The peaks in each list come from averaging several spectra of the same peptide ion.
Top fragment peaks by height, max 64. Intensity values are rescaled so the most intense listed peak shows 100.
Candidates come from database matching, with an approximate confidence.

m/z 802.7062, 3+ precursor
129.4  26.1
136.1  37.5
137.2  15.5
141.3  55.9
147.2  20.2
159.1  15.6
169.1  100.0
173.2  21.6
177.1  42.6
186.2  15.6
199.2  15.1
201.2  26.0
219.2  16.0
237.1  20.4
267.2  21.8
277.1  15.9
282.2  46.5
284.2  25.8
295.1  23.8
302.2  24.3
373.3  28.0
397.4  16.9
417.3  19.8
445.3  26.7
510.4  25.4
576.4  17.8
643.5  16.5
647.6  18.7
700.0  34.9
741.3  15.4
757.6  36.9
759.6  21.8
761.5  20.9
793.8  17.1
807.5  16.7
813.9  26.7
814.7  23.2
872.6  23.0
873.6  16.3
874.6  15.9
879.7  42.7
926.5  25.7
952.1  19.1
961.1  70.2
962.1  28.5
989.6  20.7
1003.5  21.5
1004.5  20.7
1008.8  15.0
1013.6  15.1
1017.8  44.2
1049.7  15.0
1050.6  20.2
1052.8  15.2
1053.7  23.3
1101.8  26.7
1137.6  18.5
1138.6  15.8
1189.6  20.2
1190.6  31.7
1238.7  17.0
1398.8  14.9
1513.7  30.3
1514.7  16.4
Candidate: GFPAIYMIDC(+57.02)TSNEC(+57.02)HHLLK
Chance of being right: 99%
PTMs: carbamidomethylation on C10 and carbamidomethylation on C15
Calculated monoisotopic mass: 2405.0966 Da
Cleavages seen: 14 of 19
Stretches of unproven order: G1-F2, A4-I5, N13-E14, H17-L19
Peak annotations:
imm(Y)	136.1
y1	147.2
a2	177.1
b3-H2O	284.2
b3	302.2
b4 or y3	373.3
y4	510.4
y5	647.6
y11²⁺	700.0
y12²⁺	757.6
y6	807.5
y13²⁺	813.9
y14²⁺	879.7
y15-H2O²⁺	952.1
y15²⁺	961.1
y16²⁺ or b17²⁺	1017.8
y8	1050.6
y18²⁺	1101.8
y9	1137.6
y9 13C	1138.6
y10	1238.7
y11	1398.8
y12	1513.7
y12 13C	1514.7

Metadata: The biological source of the sample is Zea mays. Precursor fragmentation: HCD. Fragments were measured at unit resolution, so match them within 0.5 m/z.